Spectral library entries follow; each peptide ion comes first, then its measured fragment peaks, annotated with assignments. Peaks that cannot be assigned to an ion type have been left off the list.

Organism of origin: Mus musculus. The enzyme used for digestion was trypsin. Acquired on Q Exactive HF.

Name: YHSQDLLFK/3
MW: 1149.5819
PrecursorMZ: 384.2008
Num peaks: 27
84.045 15 Q-NH3 immonium
84.081 35 K-NH3 immonium
86.097 100 L/I immonium
88.040 4 D immonium
110.072 16 H immonium
120.081 37 F immonium
129.103 44 y1-H2O
130.087 37 y1-NH3
136.076 16 Y immonium
147.113 60 y1
201.124 4 int(DL-CO)
229.119 5 int(DL)
233.165 25 int(LF-CO)
261.159 4 int(LF)
273.134 14 a2
276.172 8 y2-H2O
294.181 53 y2
301.130 86 b2
370.152 13 b3-H2O
388.161 16 b3
407.265 29 y3
468.185 7 int(HSQD)
516.221 5 b4
520.350 4 y4
613.234 5 b5-H2O
614.221 6 b5-NH3
631.249 26 b5
Probability: 99%

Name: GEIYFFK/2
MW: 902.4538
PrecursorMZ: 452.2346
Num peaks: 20
84.045 11 E-H2O immonium
84.081 19 K-NH3 immonium
86.097 100 L/I immonium
102.055 18 E immonium
120.081 29 F immonium
129.102 24 y1-H2O
130.086 17 y1-NH3
136.076 27 Y immonium
147.113 35 y1
159.077 65 a2
187.071 39 b2
276.171 9 y2-H2O
277.154 36 y2-NH3
283.144 27 int(YF-CO)
294.181 65 y2
311.138 19 int(YF)
424.222 8 y3-NH3
441.250 35 y3
604.312 28 y4
717.395 11 y5
Probability: 99%

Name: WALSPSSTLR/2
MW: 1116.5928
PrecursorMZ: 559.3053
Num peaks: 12
86.097 68 L/I immonium
173.129 10 int(LS-CO)
175.119 26 y1
201.124 13 int(LS)
215.139 10 int(TL)
230.129 42 a2
258.123 52 b2
563.315 13 y5
660.368 100 y6
747.400 60 y7
860.484 74 y8
931.524 30 y9
Probability: 99%